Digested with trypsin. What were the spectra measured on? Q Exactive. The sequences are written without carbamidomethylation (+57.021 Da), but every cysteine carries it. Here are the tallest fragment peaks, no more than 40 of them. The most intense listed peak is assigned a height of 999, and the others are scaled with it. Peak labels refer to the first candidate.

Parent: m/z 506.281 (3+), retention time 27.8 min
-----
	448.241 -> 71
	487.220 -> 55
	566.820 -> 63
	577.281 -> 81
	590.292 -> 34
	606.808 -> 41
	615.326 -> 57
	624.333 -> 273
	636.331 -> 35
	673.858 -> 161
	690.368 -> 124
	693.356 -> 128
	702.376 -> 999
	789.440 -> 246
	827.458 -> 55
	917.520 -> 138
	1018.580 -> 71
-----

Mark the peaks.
[(448.241, "y4"), (577.281, "y5"), (690.368, "y6"), (789.440, "y7"), (917.520, "y8"), (1018.580, "y9"), (566.820, "y10(2+)"), (624.333, "y11(2+)"), (673.858, "y12(2+)"), (702.376, "y13(2+)"), (827.458, "b8"), (615.326, "y11-H2O(2+)"), (693.356, "y13-H2O(2+)")]

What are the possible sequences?
IGVDNTKVLEATEK (prob. 99%)

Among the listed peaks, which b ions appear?
b8.

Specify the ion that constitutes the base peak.
Peak at m/z 702.376, assigned y13(2+): the last 13 residues (GVDNTKVLEATEK), charge 2+.

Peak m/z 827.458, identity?
That peak, m/z 827.458, is b8: the first 8 residues (IGVDNTKV), charge 1+.

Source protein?
Chaperone protein ClpB3, chloroplastic (CLPB3, Q9LF37), residues 129 to 142; the same sequence is also encoded elsewhere (other genes: 1).